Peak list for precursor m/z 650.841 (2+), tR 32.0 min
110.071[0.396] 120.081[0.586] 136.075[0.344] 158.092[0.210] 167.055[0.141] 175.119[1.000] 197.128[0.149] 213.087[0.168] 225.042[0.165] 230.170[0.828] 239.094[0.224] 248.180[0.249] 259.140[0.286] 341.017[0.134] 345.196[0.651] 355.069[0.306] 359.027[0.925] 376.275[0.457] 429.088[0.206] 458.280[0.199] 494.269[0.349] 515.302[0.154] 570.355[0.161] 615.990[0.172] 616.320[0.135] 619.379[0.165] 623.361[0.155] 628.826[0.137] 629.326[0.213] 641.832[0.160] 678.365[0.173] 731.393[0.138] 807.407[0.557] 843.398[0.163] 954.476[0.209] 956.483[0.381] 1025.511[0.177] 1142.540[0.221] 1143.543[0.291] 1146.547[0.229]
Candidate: [+229.1629]-DLGYEFATR
Assignment confidence: 0.99
Modifications: a TMT 6/10/11-plex tag on the N-terminus
Cleavages seen: 8 of 8
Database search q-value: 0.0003
From protein: DNA-directed RNA polymerase subunit beta' (rpoC, A0A6P1ZI03)
Residues: 619-627
Measured neutral mass: 1299.667 Da
Matched peaks: 120.08: immonium F, 136.08: immonium Y, 158.09: y(1)-NH3+, 175.12: y(1)+, 230.17: whole tag, 259.14: y(2)-NH3+, 345.20: b(1)+, 458.28: b(2)+, 494.27: y(4)+, 515.30: b(3)+, 641.83: precursor-H2O++, 678.37: b(4)+, 807.41: b(5)+, 843.40: y(7)+, 954.48: b(6)+, 956.48: y(8)+, 1025.51: b(7)+

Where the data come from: The material is from Oceanidesulfovibrio marinus. Digestion: trypsin. Data were collected with HCD fragmentation on Q Exactive Plus.